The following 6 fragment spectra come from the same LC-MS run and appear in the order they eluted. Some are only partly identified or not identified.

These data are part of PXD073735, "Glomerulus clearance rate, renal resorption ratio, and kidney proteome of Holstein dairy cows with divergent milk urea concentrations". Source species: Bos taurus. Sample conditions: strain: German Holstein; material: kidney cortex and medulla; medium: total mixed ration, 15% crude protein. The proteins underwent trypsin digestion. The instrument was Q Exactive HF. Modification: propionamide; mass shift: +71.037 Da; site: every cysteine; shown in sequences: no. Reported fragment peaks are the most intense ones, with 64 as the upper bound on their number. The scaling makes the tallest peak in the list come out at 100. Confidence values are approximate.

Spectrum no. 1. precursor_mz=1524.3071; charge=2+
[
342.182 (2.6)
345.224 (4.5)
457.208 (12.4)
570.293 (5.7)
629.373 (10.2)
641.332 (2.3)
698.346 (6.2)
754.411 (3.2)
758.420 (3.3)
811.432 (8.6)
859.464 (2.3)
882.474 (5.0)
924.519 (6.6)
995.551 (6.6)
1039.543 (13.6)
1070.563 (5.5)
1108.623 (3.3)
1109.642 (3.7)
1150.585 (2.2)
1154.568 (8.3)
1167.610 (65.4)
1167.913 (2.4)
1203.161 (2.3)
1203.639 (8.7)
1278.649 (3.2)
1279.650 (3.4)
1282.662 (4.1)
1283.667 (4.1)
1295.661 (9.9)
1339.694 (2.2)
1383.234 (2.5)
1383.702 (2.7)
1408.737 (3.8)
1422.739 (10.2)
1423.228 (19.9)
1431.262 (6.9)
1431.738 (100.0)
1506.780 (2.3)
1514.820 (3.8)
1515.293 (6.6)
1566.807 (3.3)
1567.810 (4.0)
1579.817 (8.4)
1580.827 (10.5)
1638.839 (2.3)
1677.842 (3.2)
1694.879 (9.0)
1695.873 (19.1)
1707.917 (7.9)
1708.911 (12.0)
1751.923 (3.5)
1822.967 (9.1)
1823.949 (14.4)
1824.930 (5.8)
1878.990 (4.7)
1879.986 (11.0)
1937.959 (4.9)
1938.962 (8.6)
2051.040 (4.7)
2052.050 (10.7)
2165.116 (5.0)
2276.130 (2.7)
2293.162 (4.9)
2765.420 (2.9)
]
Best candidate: AIPPFDIQIIDDKGN(+0.98)IQPPNTEGNIGIR with an M+1 precursor (90%)
Assignments:
[
342.182 (2.6) "internal PPF"
345.224 (4.5) "y3"
457.208 (12.4) "internal PPFD"
570.293 (5.7) "internal PPFDI"
629.373 (10.2) "y6"
641.332 (2.3) "b6"
698.346 (6.2) "n/a"
754.411 (3.2) "b7"
758.420 (3.3) "y7"
811.432 (8.6) "n/a"
859.464 (2.3) "y8"
882.474 (5.0) "b8"
924.519 (6.6) "n/a"
995.551 (6.6) "b9"
1039.543 (13.6) "n/a"
1070.563 (5.5) "y10"
1108.623 (3.3) "b10"
1109.642 (3.7) "n/a"
1150.585 (2.2) "y11-NH3"
1154.568 (8.3) "n/a"
1167.610 (65.4) "y11"
1167.913 (2.4) "n/a"
1203.161 (2.3) "n/a"
1203.639 (8.7) "y22++"
1278.649 (3.2) "y12-NH3"
1279.650 (3.4) "y12-NH3 isotope"
1282.662 (4.1) "n/a"
1283.667 (4.1) "n/a"
1295.661 (9.9) "y12"
1339.694 (2.2) "n/a"
1383.234 (2.5) "y25++"
1383.702 (2.7) "n/a"
1408.737 (3.8) "y13"
1422.739 (10.2) "y26-H2O++"
1423.228 (19.9) "y26-NH3++"
1431.262 (6.9) "n/a"
1431.738 (100.0) "y26++"
1506.780 (2.3) "b14-NH3"
1514.820 (3.8) "prec-H2O++"
1515.293 (6.6) "prec-NH3++"
1566.807 (3.3) "n/a"
1567.810 (4.0) "n/a"
1579.817 (8.4) "n/a"
1580.827 (10.5) "y15"
1638.839 (2.3) "b15"
1677.842 (3.2) "n/a"
1694.879 (9.0) "n/a"
1695.873 (19.1) "n/a"
1707.917 (7.9) "n/a"
1708.911 (12.0) "y16"
1751.923 (3.5) "b16"
1822.967 (9.1) "n/a"
1823.949 (14.4) "y17"
1824.930 (5.8) "n/a"
1878.990 (4.7) "n/a"
1879.986 (11.0) "b17"
1937.959 (4.9) "n/a"
1938.962 (8.6) "y18"
2051.040 (4.7) "n/a"
2052.050 (10.7) "y19"
2165.116 (5.0) "y20"
2276.130 (2.7) "y21-NH3"
2293.162 (4.9) "y21"
2765.420 (2.9) "y25"
]

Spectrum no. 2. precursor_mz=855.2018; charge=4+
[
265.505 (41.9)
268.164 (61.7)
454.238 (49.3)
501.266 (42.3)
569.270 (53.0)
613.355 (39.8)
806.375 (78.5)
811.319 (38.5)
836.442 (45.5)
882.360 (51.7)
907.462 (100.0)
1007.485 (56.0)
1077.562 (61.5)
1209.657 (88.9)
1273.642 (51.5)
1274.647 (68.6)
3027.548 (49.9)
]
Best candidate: DPVWAPAVAVAPTSVQSPVVTAPVATVSAM(+15.99)PQEK with an M+1 precursor (60%)
Assignments:
[
265.505 (41.9) "n/a"
268.164 (61.7) "internal PAV"
454.238 (49.3) "n/a"
501.266 (42.3) "y4"
569.270 (53.0) "b5"
613.355 (39.8) "n/a"
806.375 (78.5) "y7"
811.319 (38.5) "n/a"
836.442 (45.5) "b8"
882.360 (51.7) "n/a"
907.462 (100.0) "b9"
1007.485 (56.0) "n/a"
1077.562 (61.5) "b11"
1209.657 (88.9) "n/a"
1273.642 (51.5) "y12"
1274.647 (68.6) "y12 isotope"
3027.548 (49.9) "n/a"
]

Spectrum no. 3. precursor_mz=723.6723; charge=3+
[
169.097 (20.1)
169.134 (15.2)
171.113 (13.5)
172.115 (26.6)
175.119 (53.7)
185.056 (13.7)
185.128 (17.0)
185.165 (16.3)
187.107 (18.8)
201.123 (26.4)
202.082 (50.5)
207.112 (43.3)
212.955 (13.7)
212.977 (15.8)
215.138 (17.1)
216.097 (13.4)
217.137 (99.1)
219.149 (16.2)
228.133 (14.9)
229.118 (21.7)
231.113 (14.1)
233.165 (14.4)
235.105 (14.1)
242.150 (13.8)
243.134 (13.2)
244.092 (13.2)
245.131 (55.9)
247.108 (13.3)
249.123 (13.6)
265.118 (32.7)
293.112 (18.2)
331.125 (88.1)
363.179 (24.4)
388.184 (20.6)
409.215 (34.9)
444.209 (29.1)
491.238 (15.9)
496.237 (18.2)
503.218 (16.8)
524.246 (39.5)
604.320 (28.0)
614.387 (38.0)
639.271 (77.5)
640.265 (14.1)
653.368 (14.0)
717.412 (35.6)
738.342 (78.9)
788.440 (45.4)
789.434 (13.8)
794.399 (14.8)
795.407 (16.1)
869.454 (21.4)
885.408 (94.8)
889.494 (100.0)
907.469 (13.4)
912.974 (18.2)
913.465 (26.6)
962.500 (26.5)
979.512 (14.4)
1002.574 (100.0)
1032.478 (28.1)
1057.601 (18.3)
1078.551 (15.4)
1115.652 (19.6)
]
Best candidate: EYLDLTATNNFFVDDYAR with an M+2 precursor (85%)
Assignments:
[
169.097 (20.1) "n/a"
169.134 (15.2) "n/a"
171.113 (13.5) "n/a"
172.115 (26.6) "n/a"
175.119 (53.7) "y1"
185.056 (13.7) "n/a"
185.128 (17.0) "n/a"
185.165 (16.3) "n/a"
187.107 (18.8) "n/a"
201.123 (26.4) "n/a"
202.082 (50.5) "n/a"
207.112 (43.3) "n/a"
212.955 (13.7) "n/a"
212.977 (15.8) "n/a"
215.138 (17.1) "n/a"
216.097 (13.4) "n/a"
217.137 (99.1) "n/a"
219.149 (16.2) "n/a"
228.133 (14.9) "n/a"
229.118 (21.7) "n/a"
231.113 (14.1) "n/a"
233.165 (14.4) "n/a"
235.105 (14.1) "n/a"
242.150 (13.8) "n/a"
243.134 (13.2) "n/a"
244.092 (13.2) "n/a"
245.131 (55.9) "n/a"
247.108 (13.3) "n/a"
249.123 (13.6) "n/a"
265.118 (32.7) "a2"
293.112 (18.2) "b2"
331.125 (88.1) "n/a"
363.179 (24.4) "n/a"
388.184 (20.6) "b3-H2O"
409.215 (34.9) "y3"
444.209 (29.1) "n/a"
491.238 (15.9) "n/a"
496.237 (18.2) "n/a"
503.218 (16.8) "b4-H2O"
524.246 (39.5) "y4"
604.320 (28.0) "n/a"
614.387 (38.0) "n/a"
639.271 (77.5) "y5"
640.265 (14.1) "n/a"
653.368 (14.0) "n/a"
717.412 (35.6) "n/a"
738.342 (78.9) "y6"
788.440 (45.4) "n/a"
789.434 (13.8) "n/a"
794.399 (14.8) "n/a"
795.407 (16.1) "n/a"
869.454 (21.4) "n/a"
885.408 (94.8) "y7"
889.494 (100.0) "n/a"
907.469 (13.4) "n/a"
912.974 (18.2) "n/a"
913.465 (26.6) "n/a"
962.500 (26.5) "n/a"
979.512 (14.4) "n/a"
1002.574 (100.0) "n/a"
1032.478 (28.1) "y8"
1057.601 (18.3) "n/a"
1078.551 (15.4) "n/a"
1115.652 (19.6) "n/a"
]

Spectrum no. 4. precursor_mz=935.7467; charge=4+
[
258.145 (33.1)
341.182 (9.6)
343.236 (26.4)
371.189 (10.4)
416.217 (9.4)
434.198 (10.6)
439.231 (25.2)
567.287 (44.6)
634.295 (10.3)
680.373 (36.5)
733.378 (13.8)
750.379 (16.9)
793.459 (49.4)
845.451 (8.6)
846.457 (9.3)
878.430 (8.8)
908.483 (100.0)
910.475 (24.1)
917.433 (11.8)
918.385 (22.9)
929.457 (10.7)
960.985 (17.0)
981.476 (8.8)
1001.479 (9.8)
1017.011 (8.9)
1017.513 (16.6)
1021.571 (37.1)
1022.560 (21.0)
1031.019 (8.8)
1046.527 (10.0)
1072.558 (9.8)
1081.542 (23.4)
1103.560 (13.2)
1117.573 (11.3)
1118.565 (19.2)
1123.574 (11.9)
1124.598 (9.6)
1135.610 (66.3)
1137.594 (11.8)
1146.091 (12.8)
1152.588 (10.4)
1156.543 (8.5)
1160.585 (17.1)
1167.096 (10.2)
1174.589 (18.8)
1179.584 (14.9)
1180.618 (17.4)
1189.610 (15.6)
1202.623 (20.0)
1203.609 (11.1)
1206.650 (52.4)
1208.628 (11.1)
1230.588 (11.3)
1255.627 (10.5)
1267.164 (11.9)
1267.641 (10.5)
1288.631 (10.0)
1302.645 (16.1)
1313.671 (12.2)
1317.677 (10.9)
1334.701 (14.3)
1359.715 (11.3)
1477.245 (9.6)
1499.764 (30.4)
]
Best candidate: LSGLTTNVVDIILSHHFGQEELQANLDLIQTYR with an M+2 precursor (90%)
Assignments:
[
258.145 (33.1) "b3"
341.182 (9.6) "n/a"
343.236 (26.4) "n/a"
371.189 (10.4) "internal ELQ"
416.217 (9.4) "internal TTNV"
434.198 (10.6) "n/a"
439.231 (25.2) "y3"
567.287 (44.6) "y4"
634.295 (10.3) "n/a"
680.373 (36.5) "y5"
733.378 (13.8) "n/a"
750.379 (16.9) "n/a"
793.459 (49.4) "y6"
845.451 (8.6) "n/a"
846.457 (9.3) "n/a"
878.430 (8.8) "n/a"
908.483 (100.0) "y7"
910.475 (24.1) "n/a"
917.433 (11.8) "n/a"
918.385 (22.9) "n/a"
929.457 (10.7) "n/a"
960.985 (17.0) "n/a"
981.476 (8.8) "n/a"
1001.479 (9.8) "n/a"
1017.011 (8.9) "n/a"
1017.513 (16.6) "n/a"
1021.571 (37.1) "y8"
1022.560 (21.0) "n/a"
1031.019 (8.8) "n/a"
1046.527 (10.0) "n/a"
1072.558 (9.8) "b20-H2O++"
1081.542 (23.4) "n/a"
1103.560 (13.2) "n/a"
1117.573 (11.3) "n/a"
1118.565 (19.2) "y9-NH3"
1123.574 (11.9) "n/a"
1124.598 (9.6) "n/a"
1135.610 (66.3) "y9"
1137.594 (11.8) "n/a"
1146.091 (12.8) "b21++"
1152.588 (10.4) "n/a"
1156.543 (8.5) "n/a"
1160.585 (17.1) "n/a"
1167.096 (10.2) "n/a"
1174.589 (18.8) "n/a"
1179.584 (14.9) "n/a"
1180.618 (17.4) "n/a"
1189.610 (15.6) "y10-NH3"
1202.623 (20.0) "b22++"
1203.609 (11.1) "n/a"
1206.650 (52.4) "y10"
1208.628 (11.1) "n/a"
1230.588 (11.3) "n/a"
1255.627 (10.5) "n/a"
1267.164 (11.9) "n/a"
1267.641 (10.5) "n/a"
1288.631 (10.0) "n/a"
1302.645 (16.1) "n/a"
1313.671 (12.2) "n/a"
1317.677 (10.9) "y11-NH3"
1334.701 (14.3) "y11"
1359.715 (11.3) "n/a"
1477.245 (9.6) "n/a"
1499.764 (30.4) "n/a"
]

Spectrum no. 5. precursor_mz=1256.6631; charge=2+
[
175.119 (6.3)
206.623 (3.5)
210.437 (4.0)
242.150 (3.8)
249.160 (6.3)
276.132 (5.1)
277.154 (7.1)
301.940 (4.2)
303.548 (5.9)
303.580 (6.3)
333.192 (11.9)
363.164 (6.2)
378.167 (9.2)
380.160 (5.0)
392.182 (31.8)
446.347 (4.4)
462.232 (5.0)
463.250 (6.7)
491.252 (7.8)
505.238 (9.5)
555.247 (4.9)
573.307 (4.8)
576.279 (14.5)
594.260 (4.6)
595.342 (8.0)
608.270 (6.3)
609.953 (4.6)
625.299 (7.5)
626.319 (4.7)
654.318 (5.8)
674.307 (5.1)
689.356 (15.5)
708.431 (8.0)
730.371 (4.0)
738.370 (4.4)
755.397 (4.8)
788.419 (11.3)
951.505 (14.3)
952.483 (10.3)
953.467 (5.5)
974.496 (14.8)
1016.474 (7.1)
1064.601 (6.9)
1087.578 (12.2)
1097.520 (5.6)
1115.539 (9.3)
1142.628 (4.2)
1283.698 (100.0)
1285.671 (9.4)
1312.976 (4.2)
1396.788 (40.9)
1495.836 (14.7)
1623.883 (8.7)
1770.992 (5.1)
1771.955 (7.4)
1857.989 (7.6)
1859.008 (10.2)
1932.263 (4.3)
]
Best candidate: LYDVYSFQVIPVLGEVIAGDWK with an M+1 precursor (99%)
Assignments:
[
175.119 (6.3) "n/a"
206.623 (3.5) "n/a"
210.437 (4.0) "n/a"
242.150 (3.8) "internal IAG"
249.160 (6.3) "a2"
276.132 (5.1) "internal FQ"
277.154 (7.1) "b2"
301.940 (4.2) "n/a"
303.548 (5.9) "n/a"
303.580 (6.3) "n/a"
333.192 (11.9) "y2"
363.164 (6.2) "internal SFQ"
378.167 (9.2) "internal YDV"
380.160 (5.0) "n/a"
392.182 (31.8) "b3"
446.347 (4.4) "n/a"
462.232 (5.0) "internal SFQV"
463.250 (6.7) "n/a"
491.252 (7.8) "b4"
505.238 (9.5) "y4"
555.247 (4.9) "n/a"
573.307 (4.8) "n/a"
576.279 (14.5) "y5"
594.260 (4.6) "n/a"
595.342 (8.0) "internal PVLGEV"
608.270 (6.3) "n/a"
609.953 (4.6) "n/a"
625.299 (7.5) "n/a"
626.319 (4.7) "a5"
654.318 (5.8) "b5"
674.307 (5.1) "n/a"
689.356 (15.5) "y6"
708.431 (8.0) "n/a"
730.371 (4.0) "n/a"
738.370 (4.4) "n/a"
755.397 (4.8) "n/a"
788.419 (11.3) "y7"
951.505 (14.3) "n/a"
952.483 (10.3) "n/a"
953.467 (5.5) "n/a"
974.496 (14.8) "y9"
1016.474 (7.1) "b8"
1064.601 (6.9) "n/a"
1087.578 (12.2) "y10"
1097.520 (5.6) "b9-H2O"
1115.539 (9.3) "b9"
1142.628 (4.2) "n/a"
1283.698 (100.0) "y12"
1285.671 (9.4) "n/a"
1312.976 (4.2) "n/a"
1396.788 (40.9) "y13"
1495.836 (14.7) "y14"
1623.883 (8.7) "y15"
1770.992 (5.1) "y16"
1771.955 (7.4) "n/a"
1857.989 (7.6) "y17"
1859.008 (10.2) "y17 isotope"
1932.263 (4.3) "n/a"
]

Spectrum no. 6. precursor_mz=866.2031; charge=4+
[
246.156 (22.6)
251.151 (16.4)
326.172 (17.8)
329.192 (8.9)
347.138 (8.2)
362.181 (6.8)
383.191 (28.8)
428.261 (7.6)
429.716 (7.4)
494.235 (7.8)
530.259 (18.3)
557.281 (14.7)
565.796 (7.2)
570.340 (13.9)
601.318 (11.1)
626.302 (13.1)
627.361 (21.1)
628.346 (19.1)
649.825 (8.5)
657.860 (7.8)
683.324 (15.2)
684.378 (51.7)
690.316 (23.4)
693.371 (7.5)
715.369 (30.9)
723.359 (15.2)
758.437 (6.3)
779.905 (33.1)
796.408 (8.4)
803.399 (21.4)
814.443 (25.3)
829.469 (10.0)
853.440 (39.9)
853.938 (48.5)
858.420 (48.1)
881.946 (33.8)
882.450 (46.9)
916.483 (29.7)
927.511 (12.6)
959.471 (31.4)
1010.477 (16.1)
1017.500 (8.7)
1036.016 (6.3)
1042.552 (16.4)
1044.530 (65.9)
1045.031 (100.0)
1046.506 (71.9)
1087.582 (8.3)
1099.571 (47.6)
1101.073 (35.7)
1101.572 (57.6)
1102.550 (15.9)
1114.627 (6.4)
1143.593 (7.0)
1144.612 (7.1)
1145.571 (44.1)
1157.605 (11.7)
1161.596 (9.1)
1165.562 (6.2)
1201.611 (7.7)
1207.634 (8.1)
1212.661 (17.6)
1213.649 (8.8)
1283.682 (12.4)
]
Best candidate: HIENPSAAELVHFLFGPLDLIVSTCGGPNIAR with an M+3 precursor (99%)
Assignments:
[
246.156 (22.6) "y2"
251.151 (16.4) "b2"
326.172 (17.8) "internal PLD"
329.192 (8.9) "n/a"
347.138 (8.2) "n/a"
362.181 (6.8) "b3-H2O"
383.191 (28.8) "internal GPLD"
428.261 (7.6) "n/a"
429.716 (7.4) "y8++"
494.235 (7.8) "b4"
530.259 (18.3) "n/a"
557.281 (14.7) "n/a"
565.796 (7.2) "n/a"
570.340 (13.9) "y5"
601.318 (11.1) "n/a"
626.302 (13.1) "n/a"
627.361 (21.1) "y6"
628.346 (19.1) "n/a"
649.825 (8.5) "b12++"
657.860 (7.8) "n/a"
683.324 (15.2) "n/a"
684.378 (51.7) "y7"
690.316 (23.4) "n/a"
693.371 (7.5) "n/a"
715.369 (30.9) "n/a"
723.359 (15.2) "b13++"
758.437 (6.3) "n/a"
779.905 (33.1) "b14++"
796.408 (8.4) "n/a"
803.399 (21.4) "n/a"
814.443 (25.3) "n/a"
829.469 (10.0) "n/a"
853.440 (39.9) "b15++"
853.938 (48.5) "b15++ isotope"
858.420 (48.1) "y8"
881.946 (33.8) "b16++"
882.450 (46.9) "b16++ isotope"
916.483 (29.7) "n/a"
927.511 (12.6) "n/a"
959.471 (31.4) "y9"
1010.477 (16.1) "n/a"
1017.500 (8.7) "n/a"
1036.016 (6.3) "b19-NH3++"
1042.552 (16.4) "n/a"
1044.530 (65.9) "b19++"
1045.031 (100.0) "b19++ isotope"
1046.506 (71.9) "y10"
1087.582 (8.3) "n/a"
1099.571 (47.6) "n/a"
1101.073 (35.7) "b20++"
1101.572 (57.6) "b20++ isotope"
1102.550 (15.9) "n/a"
1114.627 (6.4) "n/a"
1143.593 (7.0) "b11-H2O"
1144.612 (7.1) "n/a"
1145.571 (44.1) "y11"
1157.605 (11.7) "b21++"
1161.596 (9.1) "b11"
1165.562 (6.2) "n/a"
1201.611 (7.7) "n/a"
1207.634 (8.1) "n/a"
1212.661 (17.6) "n/a"
1213.649 (8.8) "n/a"
1283.682 (12.4) "n/a"
]